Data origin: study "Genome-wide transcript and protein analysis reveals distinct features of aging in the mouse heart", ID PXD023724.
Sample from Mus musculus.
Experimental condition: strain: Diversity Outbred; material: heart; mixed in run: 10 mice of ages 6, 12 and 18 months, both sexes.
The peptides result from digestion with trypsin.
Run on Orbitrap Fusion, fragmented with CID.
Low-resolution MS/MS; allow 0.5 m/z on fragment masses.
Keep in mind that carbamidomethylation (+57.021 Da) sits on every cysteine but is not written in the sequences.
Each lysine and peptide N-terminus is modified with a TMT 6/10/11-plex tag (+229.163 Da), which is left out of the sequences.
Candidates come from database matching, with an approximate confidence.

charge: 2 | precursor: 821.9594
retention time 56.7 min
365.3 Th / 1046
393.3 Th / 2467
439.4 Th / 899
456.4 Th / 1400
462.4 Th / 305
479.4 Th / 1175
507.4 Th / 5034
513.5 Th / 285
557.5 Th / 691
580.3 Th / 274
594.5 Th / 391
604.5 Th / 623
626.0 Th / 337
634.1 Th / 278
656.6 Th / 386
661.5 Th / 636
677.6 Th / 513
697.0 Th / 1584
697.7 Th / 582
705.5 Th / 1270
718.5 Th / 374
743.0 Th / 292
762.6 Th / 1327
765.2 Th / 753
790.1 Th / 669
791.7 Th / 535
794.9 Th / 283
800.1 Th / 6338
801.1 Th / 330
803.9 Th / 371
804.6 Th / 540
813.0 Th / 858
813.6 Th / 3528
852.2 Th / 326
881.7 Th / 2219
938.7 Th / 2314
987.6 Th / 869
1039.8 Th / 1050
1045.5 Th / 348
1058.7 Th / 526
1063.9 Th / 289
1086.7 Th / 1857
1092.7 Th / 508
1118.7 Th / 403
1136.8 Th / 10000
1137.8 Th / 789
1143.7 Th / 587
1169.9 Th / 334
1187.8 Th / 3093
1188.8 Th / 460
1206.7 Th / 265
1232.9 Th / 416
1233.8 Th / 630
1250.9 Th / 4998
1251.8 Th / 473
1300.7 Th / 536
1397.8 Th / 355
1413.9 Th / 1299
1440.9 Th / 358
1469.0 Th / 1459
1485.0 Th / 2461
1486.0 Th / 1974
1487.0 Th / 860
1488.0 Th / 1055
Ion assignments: y4 (456.4), y5 (557.5), y6 (656.6), y8 (881.7), y9 (938.7), y10 (1039.8), y11 (1136.8), y12 (1250.9), y12(2+) (626.0), b1 (393.3), b2 (507.4), b3 (604.5), b4 (705.5), b5 (762.6), b7 (987.6), b8 (1086.7), b9 (1187.8), b11 (1397.8), b12 (1469.0), y4-NH3 (439.4), y11-H2O (1118.7), y12-H2O (1232.9), y12-NH3 (1233.8), b9-H2O (1169.9), a1 (365.3), a2 (479.4), a4 (677.6), a12 (1440.9), prec-H2O(2+) (813.0), y11 isotope (1137.8), b9 isotope (1188.8), y12 isotope (1251.8)
Match: YNPTGPQVTPLAR
Estimated probability: 99%
Modified residues: only the fixed ones
Calculated mass: 1641.9041 Da
Precursor mass error: +0.1 ppm
Intensity explained: 63%
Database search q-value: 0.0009
Species: Mus musculus
Cleavage: one end was not made by the enzyme
Order taken from the database: P6-Q7, P10-L11